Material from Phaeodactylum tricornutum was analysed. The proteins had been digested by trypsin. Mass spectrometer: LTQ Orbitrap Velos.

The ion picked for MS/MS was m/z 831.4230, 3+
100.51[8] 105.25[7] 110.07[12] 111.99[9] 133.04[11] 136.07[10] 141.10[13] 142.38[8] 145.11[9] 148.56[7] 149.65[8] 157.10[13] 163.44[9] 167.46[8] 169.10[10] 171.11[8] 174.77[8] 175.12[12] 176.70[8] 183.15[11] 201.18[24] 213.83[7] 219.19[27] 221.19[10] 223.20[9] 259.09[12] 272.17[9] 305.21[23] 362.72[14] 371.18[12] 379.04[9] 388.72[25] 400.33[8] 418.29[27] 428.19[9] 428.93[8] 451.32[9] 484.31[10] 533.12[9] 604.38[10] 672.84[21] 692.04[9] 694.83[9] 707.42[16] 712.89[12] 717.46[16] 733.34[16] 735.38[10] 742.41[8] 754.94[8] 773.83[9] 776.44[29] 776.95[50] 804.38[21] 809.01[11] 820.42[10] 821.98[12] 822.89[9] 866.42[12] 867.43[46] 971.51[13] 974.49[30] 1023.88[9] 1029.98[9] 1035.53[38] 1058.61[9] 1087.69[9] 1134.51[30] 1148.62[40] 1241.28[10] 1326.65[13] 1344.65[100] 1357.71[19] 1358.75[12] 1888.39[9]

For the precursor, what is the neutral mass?
2491.247 Da, where the mass equals 3 times (m/z − 1.00728).

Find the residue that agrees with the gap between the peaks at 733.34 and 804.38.
Delta = 71.04; match: alanine (A) (residue mass 71.04).

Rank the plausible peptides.
1. (itraq8)-LAM(ox)AC(cam)PALPLC(cam)GLAQTEAER, 99%

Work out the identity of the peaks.
133.04: Imm-C(cam), 175.12: y1, 371.18: int PLC(cam), 418.29: b1, 428.19: int PLC(cam)G, 672.84: y12(2+), 707.42: b4, 733.34: y6, 804.38: y7, 867.43: b5, 974.49: y9, 1035.53: b7, 1134.51: y10, 1148.62: b8, 1326.65: y12-18, 1344.65: y12, 1358.75: b10

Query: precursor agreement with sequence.
Compared with the calculated m/z (831.4253), the error amounts to -2.7 ppm.